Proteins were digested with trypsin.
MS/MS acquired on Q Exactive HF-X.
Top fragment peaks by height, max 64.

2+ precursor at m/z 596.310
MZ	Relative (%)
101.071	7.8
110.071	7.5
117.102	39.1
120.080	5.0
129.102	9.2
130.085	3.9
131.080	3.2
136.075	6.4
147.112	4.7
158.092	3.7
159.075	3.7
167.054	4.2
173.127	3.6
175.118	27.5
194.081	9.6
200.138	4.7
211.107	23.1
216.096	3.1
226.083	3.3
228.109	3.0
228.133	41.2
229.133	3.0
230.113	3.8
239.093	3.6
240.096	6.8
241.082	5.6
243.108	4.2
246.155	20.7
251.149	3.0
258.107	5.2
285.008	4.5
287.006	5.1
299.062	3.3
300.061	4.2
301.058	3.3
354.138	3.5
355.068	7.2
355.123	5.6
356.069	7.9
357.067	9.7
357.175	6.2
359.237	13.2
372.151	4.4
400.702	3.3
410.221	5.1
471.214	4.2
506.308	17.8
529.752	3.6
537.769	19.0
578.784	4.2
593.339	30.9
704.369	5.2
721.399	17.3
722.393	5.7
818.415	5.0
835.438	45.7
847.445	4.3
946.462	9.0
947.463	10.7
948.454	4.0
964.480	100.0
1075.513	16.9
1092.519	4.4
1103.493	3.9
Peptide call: VQENQSFIAR
P(correct): 0.99
Also possible: n/a
Elemental formula: C51H82N16O17
Theoretical neutral mass: 1190.6044 Da
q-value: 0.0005
Ion assignments:
175.118 y(1)
246.155 y(2)
359.237 y(3)
506.308 y(4)
593.339 y(5)
721.399 y(6)
835.438 y(7)
964.480 y(8)
228.133 b(2)
357.175 b(3)
471.214 b(4)
946.462 b(8)
158.092 y(1)-NH3
704.369 y(6)-NH3
818.415 y(7)-NH3
947.463 y(8)-NH3
1075.513 y(9)-NH3
537.769 y(9)-H2O++
211.107 b(2)-NH3
200.138 a(2)
216.096 internal-QS
230.113 internal-QE-CO
240.096 internal-QE-H2O
243.108 internal-NQ
258.107 internal-QE
354.138 internal-QEN-H2O
372.151 internal-QEN
101.071 Q immonium
120.080 F immonium